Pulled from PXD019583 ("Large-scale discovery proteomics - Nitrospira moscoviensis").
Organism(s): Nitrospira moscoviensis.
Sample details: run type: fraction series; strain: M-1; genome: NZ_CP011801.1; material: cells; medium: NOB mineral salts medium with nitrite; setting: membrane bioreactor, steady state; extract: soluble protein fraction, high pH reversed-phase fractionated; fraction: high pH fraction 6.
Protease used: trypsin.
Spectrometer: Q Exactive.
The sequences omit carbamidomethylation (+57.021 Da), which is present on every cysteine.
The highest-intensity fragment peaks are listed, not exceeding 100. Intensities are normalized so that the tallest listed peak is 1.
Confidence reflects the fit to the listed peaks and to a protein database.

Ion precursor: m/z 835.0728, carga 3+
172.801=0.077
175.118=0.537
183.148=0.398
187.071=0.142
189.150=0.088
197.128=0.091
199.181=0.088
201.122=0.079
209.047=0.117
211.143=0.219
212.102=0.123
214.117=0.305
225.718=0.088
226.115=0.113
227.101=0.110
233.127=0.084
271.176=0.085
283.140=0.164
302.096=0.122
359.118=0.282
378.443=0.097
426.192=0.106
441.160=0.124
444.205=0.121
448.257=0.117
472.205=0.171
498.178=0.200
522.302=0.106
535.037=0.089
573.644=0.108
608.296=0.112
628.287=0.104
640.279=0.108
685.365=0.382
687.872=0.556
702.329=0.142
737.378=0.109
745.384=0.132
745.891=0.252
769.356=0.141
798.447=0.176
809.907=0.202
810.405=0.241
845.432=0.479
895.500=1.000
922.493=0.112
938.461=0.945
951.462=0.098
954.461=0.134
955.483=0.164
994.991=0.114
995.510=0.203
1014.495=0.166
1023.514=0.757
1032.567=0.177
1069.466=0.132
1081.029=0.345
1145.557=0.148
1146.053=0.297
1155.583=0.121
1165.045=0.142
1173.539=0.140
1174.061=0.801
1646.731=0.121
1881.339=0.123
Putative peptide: (+43.01)-IGEDGLWAEDRWHPLYYAIR
Match confidence: favoured
Measured neutral mass: 2502.197 Da
Fragment matches: [(895.500, "y7"), (938.461, "y14++"), (1174.061, "y19++"), (1023.514, "y16++"), (687.872, "y10++"), (175.118, "y1"), (845.432, "y13++"), (183.148, "internal PL-CO"), (685.365, "y5"), (1081.029, "y17++"), (214.117, "b2"), (1146.053, "y18++ M+1"), (359.118, "internal GEDG"), (810.405, "y12++ M+1"), (211.143, "internal PL"), (809.907, "y12++"), (1032.567, "y8"), (798.447, "y6"), (1145.557, "y18++"), (187.071, "internal GE"), (1165.045, "b19++"), (745.384, "y11++"), (302.096, "internal GED"), (448.257, "y7++"), (522.302, "y4"), (628.287, "b6"), (271.176, "y2-NH3")]